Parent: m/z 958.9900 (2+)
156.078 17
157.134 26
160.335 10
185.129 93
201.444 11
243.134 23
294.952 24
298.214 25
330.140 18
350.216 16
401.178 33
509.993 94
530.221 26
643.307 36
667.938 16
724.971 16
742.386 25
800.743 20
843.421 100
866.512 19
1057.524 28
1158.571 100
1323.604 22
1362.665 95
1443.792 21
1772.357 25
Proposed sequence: ALLEQGFTDVTVLEASSH, probability 99%
PTMs: none
Elemental formula: C84H133N21O30
Error: +6.6 ppm
Intensity explained: 69%
Protein's organism: Homo sapiens
Neutral mass: 1915.965 Da
Residues whose order the peaks leave open: A1-L2, E4-Q5, G6-F7, D9-V10
Peaks accounted for: 156.078: y1; 157.134: a2; 185.129: b2; 243.134: int LE; 298.214: b3; 330.140: y3; 401.178: y4; 530.221: y5; 643.307: y6; 742.386: y7; 843.421: y8; 1057.524: y10; 1158.571: y11; 1362.665: y13

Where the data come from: The sample was obtained from Homo sapiens. Fragmentation used: HCD.